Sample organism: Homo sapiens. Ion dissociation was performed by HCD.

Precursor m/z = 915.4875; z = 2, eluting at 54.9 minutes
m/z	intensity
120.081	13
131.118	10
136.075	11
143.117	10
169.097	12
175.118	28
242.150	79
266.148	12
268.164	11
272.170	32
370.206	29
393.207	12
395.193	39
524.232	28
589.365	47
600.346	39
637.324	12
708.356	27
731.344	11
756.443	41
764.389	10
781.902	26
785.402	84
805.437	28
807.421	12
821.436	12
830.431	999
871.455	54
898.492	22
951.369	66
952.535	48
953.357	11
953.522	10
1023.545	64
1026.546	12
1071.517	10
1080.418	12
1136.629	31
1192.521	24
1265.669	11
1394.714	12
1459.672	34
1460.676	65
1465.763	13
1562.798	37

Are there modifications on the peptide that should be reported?
No, none to report.

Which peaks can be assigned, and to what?
- 175.118: y1 +R
- 589.365: y5
- 805.437: y7 +TD
- 1023.545: y9 +AF
- 1136.629: y10 +L
- 1265.669: y11 +E
- 1394.714: y12 +E
- 1465.763: y13 +A
- 1562.798: y14 +P
- 781.902: y14²⁺
- 830.431: y15²⁺ +P
- 268.164: b3 +AVP
- 807.421: b8
- 871.455: y16-NH3²⁺
- 143.117: a2
- 169.097: int. PA
- 266.148: int. PPA
- 395.193: int. PPAE
- 524.232: int. PPAEE
- 120.081: imm(F)

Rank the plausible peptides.
AVPPAEELAFTDSLITR
Estimated confidence: 0.99

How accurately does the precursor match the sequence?
Error +1.8 ppm vs. calculated m/z 915.4858.

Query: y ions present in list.
y1, y5, y7, y9, y10, y11, y12, y13, y14 and y15.